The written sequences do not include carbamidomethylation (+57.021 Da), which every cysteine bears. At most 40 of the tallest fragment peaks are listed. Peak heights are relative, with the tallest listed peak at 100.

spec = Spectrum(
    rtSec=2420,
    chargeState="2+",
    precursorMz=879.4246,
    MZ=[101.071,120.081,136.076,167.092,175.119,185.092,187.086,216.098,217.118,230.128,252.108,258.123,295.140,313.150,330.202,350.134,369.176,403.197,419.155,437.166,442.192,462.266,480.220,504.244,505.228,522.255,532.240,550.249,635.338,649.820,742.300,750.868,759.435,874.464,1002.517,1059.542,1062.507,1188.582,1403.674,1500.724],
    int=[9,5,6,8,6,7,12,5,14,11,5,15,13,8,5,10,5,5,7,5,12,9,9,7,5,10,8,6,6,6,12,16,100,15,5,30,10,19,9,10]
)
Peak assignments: 101.071: imm(Q) | 175.119: y1 | 185.092: internal-PS | 216.098: internal-SQ | 230.128: a2 | 258.123: b2 | 295.140: internal-PSQ-H2O | 313.150: internal-PSQ | 442.192: internal-PSQE | 462.266: y4 | 649.820: y12-H2O++ | 750.868: y14++ | 759.435: y7 | 874.464: y8 | 1002.517: y9 | 1059.542: y10 | 1188.582: y11 | 1403.674: y13 | 1500.724: y14
Best hit: AWPSQEGQN(deam)PSLSSIR, probability 0.99
PTMs: deamidation on N9 | Molecular formula: C75H116N22O27 | Calculated monoisotopic mass: 1756.8380 Da | Explained intensity: 65% | Bonds covered: 9 of 15 | Organism: Homo sapiens | Order taken from the database: A1-W2, S4-Q5, P10-L12, S13-I15

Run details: In terms of species, the sample is from Homo sapiens. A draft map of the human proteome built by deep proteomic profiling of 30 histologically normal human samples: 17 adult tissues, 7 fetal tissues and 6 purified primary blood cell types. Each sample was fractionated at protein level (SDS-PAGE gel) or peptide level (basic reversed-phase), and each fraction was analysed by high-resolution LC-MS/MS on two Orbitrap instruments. Recorded for this sample: clinical group: histologically normal; time: adult; material: liver; extract: basic reversed-phase peptide fractionation; method: basic reversed-phase fractionation, LTQ Orbitrap Velos; fraction: 14. Fragmentation used: HCD.